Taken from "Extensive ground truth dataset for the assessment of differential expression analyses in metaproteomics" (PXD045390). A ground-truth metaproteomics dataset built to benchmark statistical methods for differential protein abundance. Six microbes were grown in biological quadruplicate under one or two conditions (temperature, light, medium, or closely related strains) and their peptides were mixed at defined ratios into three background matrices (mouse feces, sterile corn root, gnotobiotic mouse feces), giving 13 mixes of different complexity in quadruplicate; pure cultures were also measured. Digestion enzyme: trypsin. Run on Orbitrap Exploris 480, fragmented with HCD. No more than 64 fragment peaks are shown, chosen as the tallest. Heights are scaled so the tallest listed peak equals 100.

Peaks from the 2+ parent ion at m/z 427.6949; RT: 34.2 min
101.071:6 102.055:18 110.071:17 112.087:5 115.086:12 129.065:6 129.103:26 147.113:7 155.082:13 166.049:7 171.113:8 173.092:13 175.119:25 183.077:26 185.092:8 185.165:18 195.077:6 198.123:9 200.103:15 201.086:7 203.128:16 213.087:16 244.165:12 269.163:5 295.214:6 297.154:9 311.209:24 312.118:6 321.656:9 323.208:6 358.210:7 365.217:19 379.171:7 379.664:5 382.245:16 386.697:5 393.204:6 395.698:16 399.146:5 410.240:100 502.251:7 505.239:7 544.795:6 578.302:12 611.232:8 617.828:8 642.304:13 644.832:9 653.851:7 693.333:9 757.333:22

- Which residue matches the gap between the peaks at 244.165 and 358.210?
  The separation is 114.045, consistent with asparagine (N) at residue mass 114.043.

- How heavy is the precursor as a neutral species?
  First m/z − 1.00728, then × 2: 853.375 Da.

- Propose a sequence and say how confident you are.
  1) PDHM[+15.9949]NPK, probability 99%

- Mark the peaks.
  110.07: H immonium
129.10: y1-H2O
147.11: y1
185.09: a2
195.08: b2-H2O
213.09: b2
244.17: y2
321.66: y5(2+)
358.21: y3
379.17: y6(2+)
395.70: p-CH4SO(2+)
399.15: int(HM[+15.9949]N)
505.24: y4
578.30: y5-CH4SO
611.23: b5
642.30: y5
693.33: y6-CH4SO
757.33: y6

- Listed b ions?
  b2 and b5.

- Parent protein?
  Glycine--tRNA ligase alpha subunit (glyQ, Q1MKR4, Rhizobium johnstonii), residues 5 to 11; the same sequence is also encoded elsewhere (other genes: 2).

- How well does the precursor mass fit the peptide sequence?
  The mass error is 0.0 ppm, as the calculated m/z is 427.6949.